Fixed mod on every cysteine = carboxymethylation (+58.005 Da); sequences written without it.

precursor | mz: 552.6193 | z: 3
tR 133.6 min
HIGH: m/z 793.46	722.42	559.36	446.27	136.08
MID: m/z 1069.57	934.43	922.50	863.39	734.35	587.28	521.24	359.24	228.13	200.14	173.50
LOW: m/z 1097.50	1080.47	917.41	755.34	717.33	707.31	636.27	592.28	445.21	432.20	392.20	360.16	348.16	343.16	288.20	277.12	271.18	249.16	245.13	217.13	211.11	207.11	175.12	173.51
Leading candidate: NLDPFFEAYISALR [99%]
Monoisotopic mass: 1654.8355 Da; Intensity explained: 90%; Cleavages seen: 11 of 13; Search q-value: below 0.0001; Measured neutral mass: 1654.836 Da
Fragment matches: [(136.08, "imm. Y"), (175.12, "y_1"), (200.14, "a_2"), (211.11, "b_2-NH3"), (217.13, "PF-CO internal"), (228.13, "b_2"), (245.13, "PF internal"), (271.18, "y_2-NH3"), (277.12, "FE internal"), (288.20, "y_2"), (343.16, "b_3"), (348.16, "FEA internal"), (359.24, "y_3"), (360.16, "DPF internal"), (392.20, "PFF internal"), (446.27, "y_4"), (521.24, "PFFE internal"), (559.36, "y_5"), (587.28, "b_5"), (592.28, "PFFEA internal"), (717.33, "b_6-NH3"), (722.42, "y_6"), (734.35, "b_6"), (755.34, "PFFEAY internal"), (793.46, "y_7"), (863.39, "b_7"), (917.41, "b_8-NH3"), (922.50, "y_8"), (934.43, "b_8"), (1069.57, "y_9"), (1080.47, "b_9-NH3"), (1097.50, "b_9")]

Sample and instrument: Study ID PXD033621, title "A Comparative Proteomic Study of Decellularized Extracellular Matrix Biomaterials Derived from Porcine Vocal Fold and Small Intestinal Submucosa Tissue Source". Sample: Sus scrofa. The study compares the proteomes of decellularized extracellular matrix (dECM) biomaterials from two porcine tissue sources. Native vocal fold tissue, vocal fold dECM, and a commercial small intestinal submucosa dECM were each analysed in six runs. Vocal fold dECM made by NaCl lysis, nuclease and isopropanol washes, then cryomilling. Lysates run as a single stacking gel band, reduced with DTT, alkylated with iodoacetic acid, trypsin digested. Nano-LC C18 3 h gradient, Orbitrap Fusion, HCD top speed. Sample conditions: material: vocal fold; treatment: native (not decellularized). Enzymatic digestion was performed using trypsin. Instrument for these spectra: Orbitrap Fusion.